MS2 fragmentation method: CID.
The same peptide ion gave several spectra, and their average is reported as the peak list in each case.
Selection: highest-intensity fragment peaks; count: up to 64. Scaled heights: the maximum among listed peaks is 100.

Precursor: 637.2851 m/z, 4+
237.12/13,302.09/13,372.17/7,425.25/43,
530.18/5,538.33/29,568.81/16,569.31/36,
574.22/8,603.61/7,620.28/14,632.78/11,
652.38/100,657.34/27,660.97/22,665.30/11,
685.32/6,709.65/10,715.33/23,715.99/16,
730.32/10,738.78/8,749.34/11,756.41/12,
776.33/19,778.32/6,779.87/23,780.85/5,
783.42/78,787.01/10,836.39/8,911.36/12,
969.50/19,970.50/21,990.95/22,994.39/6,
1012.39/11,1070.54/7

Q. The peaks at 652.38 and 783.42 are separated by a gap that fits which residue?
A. The gap equals 131.04 and corresponds to methionine (M), which has a residue mass of 131.04.

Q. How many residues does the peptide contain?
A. A total of 21 residues.

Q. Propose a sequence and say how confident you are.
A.
#1 N[+0.9840]GETYN[+0.9840]GHLVNC[+57.0215]DTWMNIHLR (0.99)

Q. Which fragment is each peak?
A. y5 at 652.38; y6 at 783.42; y3 at 425.25; y4 at 538.33; y17(3+) at 715.33; y16(2+) at 990.95; y16(3+) at 660.97; y7+i at 970.50; y7 at 969.50; b3 at 302.09; precursor-H2O(4+) at 632.78; y11(2+) at 730.32; y13(2+) at 836.39; b13(2+) at 738.78; y14(3+) at 603.61; y8 at 1070.54

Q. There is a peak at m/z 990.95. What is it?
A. The ion y16(2+) accounts for m/z 990.95: the last 16 residues (NGHLVNCDTWMNIHLR), charge 2+.